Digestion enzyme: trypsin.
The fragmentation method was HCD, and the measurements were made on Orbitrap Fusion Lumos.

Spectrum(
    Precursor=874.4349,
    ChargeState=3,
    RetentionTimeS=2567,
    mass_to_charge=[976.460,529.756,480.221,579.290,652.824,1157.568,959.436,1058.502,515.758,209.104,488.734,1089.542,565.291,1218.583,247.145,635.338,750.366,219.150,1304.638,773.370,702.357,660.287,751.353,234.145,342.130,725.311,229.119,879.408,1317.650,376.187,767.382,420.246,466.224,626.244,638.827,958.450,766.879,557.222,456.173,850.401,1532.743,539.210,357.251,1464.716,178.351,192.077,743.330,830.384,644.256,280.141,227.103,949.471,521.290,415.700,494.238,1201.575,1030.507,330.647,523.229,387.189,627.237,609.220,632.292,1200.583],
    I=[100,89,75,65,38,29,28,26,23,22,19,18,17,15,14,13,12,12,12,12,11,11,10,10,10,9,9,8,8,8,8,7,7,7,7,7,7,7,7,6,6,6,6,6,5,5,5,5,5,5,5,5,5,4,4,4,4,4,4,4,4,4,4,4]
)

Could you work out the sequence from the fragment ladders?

The precursor sits at m/z 874.4349 with charge 3+, so the neutral mass is 2620.283 Da.

y-ion series, C-terminus onward, starting at 19.018 (water plus a proton):
y2 234.145: +215.127 = a gap that could be K + S
y4 420.246: +186.101 = a gap that could be S + V
y5 521.290: +101.044 = T
y6 635.338: +114.048 = N
y7 750.366: +115.028 = D
y8 879.408: +129.042 = E
y9 976.460: +97.052 = P
y10 1089.542: +113.082 = L/I
y11 1218.583: +129.041 = E
y12 1317.650: +99.067 = V
y13 1464.716: +147.066 = F
The whole peptide (MH+) lies 1156.57 above the last y ion, matching a gap, not read here

b ladder from the N-terminus, baseline proton = 1.007:
b2 209.104: +208.097 = a gap that could be A + H
b3 280.141: +71.037 = A
b5 523.229: +243.088 = a gap that could be D + Q, or E + N, or G + W
b6 660.287: +137.058 = H
b7 773.370: +113.083 = L/I
b8 830.384: +57.014 = G
b9 959.436: +129.052 = E
b10 1058.502: +99.066 = V
b11 1157.568: +99.066 = V
b12 1304.638: +147.070 = F
b14 1532.743: +228.105 = a gap that could be D + L/I, or E + V, or M + P, or N + N

Combined: (208.097 Da)A(243.088 Da)HLGEVVFVELPEDNT(186.101 Da)(215.127 Da). These steps give only the mass of each gap. Each L may be isoleucine.

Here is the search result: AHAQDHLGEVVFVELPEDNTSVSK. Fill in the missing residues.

208.097 = AH (calculated 208.096)
243.088 = QD (calculated 243.086)
186.101 = SV (calculated 186.100)
215.127 = SK (calculated 215.127)
Whole peptide: calculated 2620.277 Da, measured 2620.283.

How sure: 99%
Identified fragments: 976.46 = y9, 529.76 = b10(2+), 480.22 = b9(2+), 579.29 = b11(2+), 652.82 = b12(2+), 1157.57 = b11, 959.44 = b9, 1058.50 = b10, 209.10 = b2, 488.73 = y9(2+), 1089.54 = y10, 1218.58 = y11, 247.15 = VF internal, 635.34 = y6, 750.37 = y7, 219.15 = VF-28 internal, 1304.64 = b12, 773.37 = b7, 702.36 = b13(2+), 660.29 = b6, 234.15 = y2, 342.13 = PED internal, 229.12 = EV internal, 879.41 = y8, 1317.65 = y12, 376.19 = FVE internal, 767.38 = b14(2+) M+1, 420.25 = y4, 958.45 = y9-18, 766.88 = b14(2+), 557.22 = PEDNT internal, 456.17 = PEDN internal, 1532.74 = b14, 1464.72 = y13, 830.38 = b8, 644.26 = PEDNTS internal, 280.14 = b3, 227.10 = PE internal, 521.29 = y5, 415.70 = b8(2+), 494.24 = QDHL internal, 1030.51 = a10, 330.65 = b6(2+), 523.23 = b5, 387.19 = b7(2+), 632.29 = a6, 1200.58 = y11-18